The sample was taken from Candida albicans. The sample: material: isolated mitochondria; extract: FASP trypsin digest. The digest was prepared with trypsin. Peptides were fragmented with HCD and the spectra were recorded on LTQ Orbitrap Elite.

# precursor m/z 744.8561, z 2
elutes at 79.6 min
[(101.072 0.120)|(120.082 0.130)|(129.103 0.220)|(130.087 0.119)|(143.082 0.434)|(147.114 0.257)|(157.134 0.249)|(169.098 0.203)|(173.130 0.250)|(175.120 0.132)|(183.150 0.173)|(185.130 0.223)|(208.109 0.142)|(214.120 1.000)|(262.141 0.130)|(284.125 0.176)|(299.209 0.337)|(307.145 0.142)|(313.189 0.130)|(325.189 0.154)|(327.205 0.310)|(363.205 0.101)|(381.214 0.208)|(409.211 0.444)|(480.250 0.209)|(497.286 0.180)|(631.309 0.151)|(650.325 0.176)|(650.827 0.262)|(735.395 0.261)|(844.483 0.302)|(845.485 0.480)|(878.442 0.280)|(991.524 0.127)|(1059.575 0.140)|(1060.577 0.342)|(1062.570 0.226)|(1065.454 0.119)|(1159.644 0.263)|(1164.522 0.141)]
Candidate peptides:
  NPIVELDGDEMTR, 90%
Modifications: none; Formula: C61H101N17O24S; Calculated mass: 1487.6926 Da; Mass error: +3.4 ppm; Share of listed intensity explained: 6%; Bond coverage: 3 of 12; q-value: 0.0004; Protein match: Isocitrate dehydrogenase [NADP] (IDP1, A0A1D8PHH7); Neutral mass: 1487.698 Da
Peak identities: 175.120 y1; 325.189 b3; 1065.454 y9; 1164.522 y10